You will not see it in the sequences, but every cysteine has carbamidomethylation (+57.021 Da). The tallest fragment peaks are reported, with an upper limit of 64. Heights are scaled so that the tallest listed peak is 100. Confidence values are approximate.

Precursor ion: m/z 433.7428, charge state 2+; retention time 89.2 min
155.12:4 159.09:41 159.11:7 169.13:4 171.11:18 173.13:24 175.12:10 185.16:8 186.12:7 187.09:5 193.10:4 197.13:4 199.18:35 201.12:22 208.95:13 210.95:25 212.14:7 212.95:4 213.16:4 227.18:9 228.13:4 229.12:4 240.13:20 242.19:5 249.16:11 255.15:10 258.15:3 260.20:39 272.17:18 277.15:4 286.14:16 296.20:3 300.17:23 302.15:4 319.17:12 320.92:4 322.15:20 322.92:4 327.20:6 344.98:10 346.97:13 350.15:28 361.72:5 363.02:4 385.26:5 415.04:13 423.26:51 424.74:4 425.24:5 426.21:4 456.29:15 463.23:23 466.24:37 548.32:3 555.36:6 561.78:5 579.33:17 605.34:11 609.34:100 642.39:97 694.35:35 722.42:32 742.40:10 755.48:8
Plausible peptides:
1) GSLWYIK - 95%
Chemical formula: C43H63N9O10
Calculated mass: 865.4698 Da
Matched intensity: 33%
Bond coverage: 4 of 6
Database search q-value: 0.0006
From protein: Valine--tRNA ligase (valS, O67411)
Location: 195-201
Residues the ladder does not order: G1-S2, I6-K7
Assigned peaks: 260.20 y2; 423.26 y3; 609.34 y4; 722.42 y5; 361.72 y5²⁺; 258.15 b3; 242.19 y2-H2O; 240.13 b3-H2O; 426.21 b4-H2O; 424.74 precursor-H2O²⁺; 463.23 int LWY; 159.09 imm. W; 425.24 precursor-H2O²⁺ isotope

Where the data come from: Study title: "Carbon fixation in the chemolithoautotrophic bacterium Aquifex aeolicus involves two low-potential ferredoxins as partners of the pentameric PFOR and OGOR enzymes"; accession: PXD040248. Sample: Aquifex aeolicus. Digested with trypsin. How were the spectra acquired? On Q Exactive, using HCD.